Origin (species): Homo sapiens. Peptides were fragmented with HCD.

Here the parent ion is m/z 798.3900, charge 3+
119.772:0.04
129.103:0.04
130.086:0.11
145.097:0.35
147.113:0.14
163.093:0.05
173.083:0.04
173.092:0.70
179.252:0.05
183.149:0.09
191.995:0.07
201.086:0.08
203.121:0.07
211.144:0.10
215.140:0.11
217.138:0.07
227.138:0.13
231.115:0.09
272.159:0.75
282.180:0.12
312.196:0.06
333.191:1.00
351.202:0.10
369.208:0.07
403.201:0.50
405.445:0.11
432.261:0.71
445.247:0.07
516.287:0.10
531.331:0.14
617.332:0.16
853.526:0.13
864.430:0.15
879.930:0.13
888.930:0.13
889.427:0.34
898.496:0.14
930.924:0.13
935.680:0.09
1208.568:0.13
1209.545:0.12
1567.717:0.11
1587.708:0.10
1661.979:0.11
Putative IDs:
  TAVMITPLASAETNEDM(+15.99)AVVWK | 0.90
Theoretical neutral mass: 2392.1654 Da; Mass error: -7.2 ppm; Intensity explained: 78%; Bond coverage: 12 of 21; Source protein: KN motif and ankyrin repeat domain-containing protein 4 (KANK4, Q5T7N3); Protein positions: 860-881; Order taken from the database: T1-A2, P7-A9, S10-E12, T13-E15, D16-A18
Assigned peaks:
y1-H2O	129.103
y1-NH3	130.086
a2	145.097
y1	147.113
b2	173.092
internal-PL-CO	183.149
internal-AE	201.086
internal-VM-CO	203.121
internal-PL	211.144
internal-IT	215.140
internal-VM	231.115
b3	272.159
internal-PLA	282.180
y2	333.191
b4	403.201
y3	432.261
internal-VMIT	445.247
b5	516.287
y4	531.331
b6	617.332
y7	864.430
y16-H2O^2+	879.930
y16^2+	888.930
b9	898.496
y17-NH3^2+	930.924
y10	1208.568